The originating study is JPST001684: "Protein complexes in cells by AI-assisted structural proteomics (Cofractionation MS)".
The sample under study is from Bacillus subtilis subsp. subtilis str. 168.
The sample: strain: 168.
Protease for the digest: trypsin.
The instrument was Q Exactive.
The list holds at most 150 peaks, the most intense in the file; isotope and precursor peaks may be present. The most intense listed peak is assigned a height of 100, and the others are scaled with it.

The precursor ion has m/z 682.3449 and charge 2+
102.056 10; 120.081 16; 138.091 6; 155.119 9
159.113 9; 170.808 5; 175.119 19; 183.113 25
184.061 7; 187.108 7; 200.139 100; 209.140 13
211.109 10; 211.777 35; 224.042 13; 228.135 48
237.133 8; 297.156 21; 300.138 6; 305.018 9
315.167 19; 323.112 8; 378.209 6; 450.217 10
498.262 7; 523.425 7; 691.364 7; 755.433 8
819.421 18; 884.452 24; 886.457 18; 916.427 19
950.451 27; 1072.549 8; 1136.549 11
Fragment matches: 175.119 [y1 +R], 450.217 [y3 +M[Oxidation]Q], 691.364 [y5 +QL], 819.421 [y6 +Q], 950.451 [y7 +M], 1136.549 [y9 +SV], 228.135 [b2 +LN], 315.167 [b3 +S], 886.457 [y7-CH4SO], 211.109 [b2-NH3], 297.156 [b3-H2O], 200.139 [a2], 159.113 [internal SV-CO], 187.108 [internal SV]
Suggested sequence: LNSVMQQLM[Oxidation]QR, 99%
Modifications: oxidation on M9
Calculated monoisotopic mass: 1362.6748 Da
Precursor mass error: +0.3 ppm
Intensity explained: 57%
Source protein: Surfactin synthase subunit 1 (srfAA, P27206)
Position in protein: 2140-2150
Taxon: Bacillus subtilis
Measured neutral mass: 1362.675 Da
Residues whose order the peaks leave open: L1-N2, Q7-L8, M9-Q10